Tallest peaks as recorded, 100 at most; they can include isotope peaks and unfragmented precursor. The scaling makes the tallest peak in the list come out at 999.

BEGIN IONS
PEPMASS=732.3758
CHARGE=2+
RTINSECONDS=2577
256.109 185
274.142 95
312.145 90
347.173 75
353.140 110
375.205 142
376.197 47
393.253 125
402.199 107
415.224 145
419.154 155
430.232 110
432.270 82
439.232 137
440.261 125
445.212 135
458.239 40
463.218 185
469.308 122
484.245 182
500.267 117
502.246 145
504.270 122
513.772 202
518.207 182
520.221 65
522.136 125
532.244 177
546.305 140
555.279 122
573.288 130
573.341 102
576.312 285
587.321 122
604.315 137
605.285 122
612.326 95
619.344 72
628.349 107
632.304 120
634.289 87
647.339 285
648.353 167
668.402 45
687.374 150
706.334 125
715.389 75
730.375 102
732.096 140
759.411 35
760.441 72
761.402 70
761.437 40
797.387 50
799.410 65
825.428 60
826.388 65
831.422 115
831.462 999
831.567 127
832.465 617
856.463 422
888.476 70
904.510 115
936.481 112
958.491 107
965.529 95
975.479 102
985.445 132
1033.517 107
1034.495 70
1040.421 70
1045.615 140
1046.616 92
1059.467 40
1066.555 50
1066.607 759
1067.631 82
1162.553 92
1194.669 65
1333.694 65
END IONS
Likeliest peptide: MSAETLALAISGSGR, probability 99%
Elemental formula: C60H106N18O22S
Monoisotopic mass: 1462.7450 Da
Mass error: -5.4 ppm
Share of listed intensity explained: 27%
Source protein: Cyclic pyranopterin monophosphate synthase (moaC, B8GWX1)
Protein's organism: Caulobacter vibrioides
Precursor neutral mass: 1462.737 Da
Identified fragments: 376.197: y_4, 419.154: b_4, 445.212: y_5-H2O, 463.218: y_5, 576.312: y_6, 647.339: y_7, 760.441: y_8, 799.410: b_8-H2O, 831.462: y_9, 832.465: y_9 isotope, 1045.615: y_11, 1046.616: y_11 isotope

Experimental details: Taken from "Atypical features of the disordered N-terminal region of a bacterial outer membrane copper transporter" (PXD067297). Sample: Caulobacter vibrioides NA1000. Sample details: strain: NA1000; medium: PYE. Digestion of the proteins employed trypsin. Mass spectrometer used: timsTOF Pro.